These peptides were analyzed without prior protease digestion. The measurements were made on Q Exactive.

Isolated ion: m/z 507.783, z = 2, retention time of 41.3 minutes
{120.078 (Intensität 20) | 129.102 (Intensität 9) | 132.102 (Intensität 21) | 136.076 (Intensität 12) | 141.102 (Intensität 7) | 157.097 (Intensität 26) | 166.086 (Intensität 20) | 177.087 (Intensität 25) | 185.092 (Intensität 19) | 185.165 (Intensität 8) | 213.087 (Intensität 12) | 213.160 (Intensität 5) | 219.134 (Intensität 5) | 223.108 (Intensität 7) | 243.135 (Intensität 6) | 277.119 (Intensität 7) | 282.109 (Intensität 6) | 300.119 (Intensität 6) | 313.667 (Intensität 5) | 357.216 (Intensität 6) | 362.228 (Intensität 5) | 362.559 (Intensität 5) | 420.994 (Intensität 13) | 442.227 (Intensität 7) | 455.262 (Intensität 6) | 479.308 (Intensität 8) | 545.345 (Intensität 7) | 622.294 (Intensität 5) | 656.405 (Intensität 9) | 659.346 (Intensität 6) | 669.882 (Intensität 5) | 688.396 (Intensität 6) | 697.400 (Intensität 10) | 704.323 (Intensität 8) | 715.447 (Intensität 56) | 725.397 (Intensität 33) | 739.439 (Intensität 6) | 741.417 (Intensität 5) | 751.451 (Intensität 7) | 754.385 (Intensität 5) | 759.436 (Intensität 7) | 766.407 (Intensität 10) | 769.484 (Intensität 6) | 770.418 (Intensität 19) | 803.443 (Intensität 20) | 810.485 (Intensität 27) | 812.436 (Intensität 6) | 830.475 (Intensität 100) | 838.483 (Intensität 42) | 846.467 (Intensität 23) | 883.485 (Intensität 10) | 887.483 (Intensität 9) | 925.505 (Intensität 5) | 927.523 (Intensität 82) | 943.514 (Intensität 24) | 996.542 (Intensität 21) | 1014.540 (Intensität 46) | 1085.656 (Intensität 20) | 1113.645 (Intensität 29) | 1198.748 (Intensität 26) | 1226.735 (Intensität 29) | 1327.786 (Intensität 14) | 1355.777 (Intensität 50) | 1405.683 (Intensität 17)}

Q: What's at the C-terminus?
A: A = alanine.

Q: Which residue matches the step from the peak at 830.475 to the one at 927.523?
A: The step is 97.048; proline (P) has residue mass 97.053 and matches it.

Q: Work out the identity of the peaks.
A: [(157.097, "a2"), (177.087, "y2"), (185.092, "b2"), (282.109, "b3-H2O"), (300.119, "b3"), (313.667, "b6^2"), (455.262, "y9-H2O^2"), (545.345, "y5"), (697.400, "a7"), (715.447, "y7"), (725.397, "b7"), (810.485, "a8"), (830.475, "y8"), (838.483, "b8"), (925.505, "b9"), (927.523, "y9")]

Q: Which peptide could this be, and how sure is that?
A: SPDGLRVLSA [confident, 99%]

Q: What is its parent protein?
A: WD repeat-containing protein 90 (WDR90, Q96KV7), residues 667 to 676.

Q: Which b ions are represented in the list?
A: b2, b3, b6, b7, b8 and b9.

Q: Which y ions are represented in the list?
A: y2, y5, y7, y8 and y9.